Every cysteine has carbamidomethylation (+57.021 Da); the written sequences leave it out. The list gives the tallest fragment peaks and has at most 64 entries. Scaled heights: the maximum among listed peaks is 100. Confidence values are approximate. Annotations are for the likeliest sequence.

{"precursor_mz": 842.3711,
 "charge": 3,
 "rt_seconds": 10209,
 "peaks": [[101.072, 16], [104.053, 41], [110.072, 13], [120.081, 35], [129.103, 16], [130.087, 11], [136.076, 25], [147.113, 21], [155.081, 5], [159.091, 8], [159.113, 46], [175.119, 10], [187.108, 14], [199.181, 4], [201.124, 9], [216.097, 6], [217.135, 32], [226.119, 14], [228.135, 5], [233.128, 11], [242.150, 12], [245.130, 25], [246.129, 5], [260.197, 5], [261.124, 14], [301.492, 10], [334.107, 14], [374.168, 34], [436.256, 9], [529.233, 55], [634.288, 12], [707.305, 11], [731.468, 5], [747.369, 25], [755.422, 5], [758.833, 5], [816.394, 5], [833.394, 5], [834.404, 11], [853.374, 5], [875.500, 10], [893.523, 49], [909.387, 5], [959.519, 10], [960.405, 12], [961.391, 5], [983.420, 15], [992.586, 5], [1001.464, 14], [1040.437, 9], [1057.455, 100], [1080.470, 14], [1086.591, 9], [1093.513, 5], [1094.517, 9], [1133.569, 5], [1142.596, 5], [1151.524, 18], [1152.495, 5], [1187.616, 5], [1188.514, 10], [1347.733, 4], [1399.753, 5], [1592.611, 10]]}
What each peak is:
y(1) +K 147.113
y(8) 960.405
y(9) +P 1057.455
y(9)++ 529.233
y(15)++ 853.374
y(17)++ +PY 983.420
b(2) +SV 187.108
y(1)-H2O 129.103
y(1)-NH3 130.087
y(9)-NH3 1040.437
a(2) 159.113
PG internal 155.081
IS internal 201.124
PF-CO internal 217.135
PY-CO internal 233.128
PF internal 245.130
PY internal 261.124
SMD internal 334.107
PFE internal 374.168
PFEPY internal 634.288
PYISMD internal 707.305
PFEPYI internal 747.369
Q immonium 101.072
M immonium 104.053
H immonium 110.072
F immonium 120.081
Y immonium 136.076
Possible peptides: {"SVPFEPYISMDAMPGMQNMHDK": "high, 90%"}
Mods: none; Molecular formula: C109H165N27O34S4; Share of listed intensity explained: 66%; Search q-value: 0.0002; Taxon: Gallus gallus; Neutral mass: 2524.091 Da; Residues the ladder does not order: S1-V2, P3-E5, P6-Y7, I8-M13, G15-D21

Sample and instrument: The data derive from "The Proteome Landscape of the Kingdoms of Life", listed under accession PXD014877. The sample: organism: Gallus gallus; fraction: high-pH fraction 7. The proteins underwent trypsin digestion. Instrument and fragmentation method: Q Exactive, HCD.